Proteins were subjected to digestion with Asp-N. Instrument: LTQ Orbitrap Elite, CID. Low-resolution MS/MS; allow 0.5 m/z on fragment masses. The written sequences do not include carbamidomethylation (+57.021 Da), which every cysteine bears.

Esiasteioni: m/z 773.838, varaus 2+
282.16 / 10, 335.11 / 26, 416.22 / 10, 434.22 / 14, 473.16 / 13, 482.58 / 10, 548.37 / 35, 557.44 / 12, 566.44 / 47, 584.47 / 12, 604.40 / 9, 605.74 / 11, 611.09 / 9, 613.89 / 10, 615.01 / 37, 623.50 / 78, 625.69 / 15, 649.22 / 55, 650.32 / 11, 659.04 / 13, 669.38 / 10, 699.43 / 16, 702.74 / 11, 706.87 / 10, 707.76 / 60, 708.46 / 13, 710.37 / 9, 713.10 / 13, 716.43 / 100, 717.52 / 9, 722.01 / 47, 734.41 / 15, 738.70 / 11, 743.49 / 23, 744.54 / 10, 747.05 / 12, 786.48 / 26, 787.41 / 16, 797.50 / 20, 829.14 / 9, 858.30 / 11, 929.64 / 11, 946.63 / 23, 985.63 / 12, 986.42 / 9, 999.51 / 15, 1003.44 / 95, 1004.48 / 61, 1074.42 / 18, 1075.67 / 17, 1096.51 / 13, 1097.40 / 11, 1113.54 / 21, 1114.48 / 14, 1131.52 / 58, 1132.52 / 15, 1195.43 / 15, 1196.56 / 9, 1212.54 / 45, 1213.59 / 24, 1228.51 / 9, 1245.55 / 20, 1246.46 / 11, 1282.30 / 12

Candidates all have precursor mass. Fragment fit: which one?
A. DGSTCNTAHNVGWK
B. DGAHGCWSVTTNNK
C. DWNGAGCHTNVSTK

Choose C, DWNGAGCHTNVSTK.

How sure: 99%
Peak identities:
y3 335.11
b3 416.22
y4 434.22
b4 473.16
y5 548.37
b10 2+ or y11-H2O 2+ 557.44
y11 2+ 566.44
y12 2+ 623.50
y6 649.22
y6 isotope 650.32
y13 2+ 716.43
y7 786.48
y7 isotope 787.41
y8 946.63
b9 999.51
y9 1003.44
y9 isotope 1004.48
y10 1074.42
b10-NH3 1096.51
b10-NH3 isotope 1097.40
b10 or y11-H2O 1113.54
y11 1131.52
y11 isotope 1132.52
b11-NH3 1195.43
b11-NH3 isotope 1196.56
b11 1212.54
b11 isotope 1213.59
y12 1245.55
y12 isotope 1246.46